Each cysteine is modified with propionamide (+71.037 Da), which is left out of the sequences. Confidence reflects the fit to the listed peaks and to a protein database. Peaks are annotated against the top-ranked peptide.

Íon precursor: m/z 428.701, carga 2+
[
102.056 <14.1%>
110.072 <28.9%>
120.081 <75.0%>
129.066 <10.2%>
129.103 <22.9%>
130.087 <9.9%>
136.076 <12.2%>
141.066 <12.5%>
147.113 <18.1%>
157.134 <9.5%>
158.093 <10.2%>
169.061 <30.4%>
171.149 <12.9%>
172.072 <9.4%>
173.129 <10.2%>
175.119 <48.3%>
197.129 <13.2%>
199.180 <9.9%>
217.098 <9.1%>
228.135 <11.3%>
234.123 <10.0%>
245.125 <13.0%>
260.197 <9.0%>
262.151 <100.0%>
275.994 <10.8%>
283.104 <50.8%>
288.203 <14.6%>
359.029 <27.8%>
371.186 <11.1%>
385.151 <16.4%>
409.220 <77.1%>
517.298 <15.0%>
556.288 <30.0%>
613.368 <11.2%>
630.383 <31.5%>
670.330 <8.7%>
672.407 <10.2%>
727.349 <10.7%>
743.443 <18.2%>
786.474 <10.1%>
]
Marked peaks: 262.15 -> y2, 409.22 -> y3, 120.08 -> imm F, 283.10 -> b3-H2O, 175.12 -> y1, 169.06 -> b2-H2O, 556.29 -> y4, 102.06 -> a1, 245.13 -> y2-NH3, 727.35 -> y6, 158.09 -> y1-NH3, 172.07 -> int. GN, 670.33 -> y5
Candidates:
1. EGNFFSR (0.99)
Mods: none
Chemical formula: C38H53N11O12
Calculated monoisotopic mass: 855.3875 Da
Explained intensity: 55%
Bonds covered: 6 of 6
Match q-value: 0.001
Neutral mass: 855.387 Da

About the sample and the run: Digestion protease: trypsin. The instrument used was Q Exactive.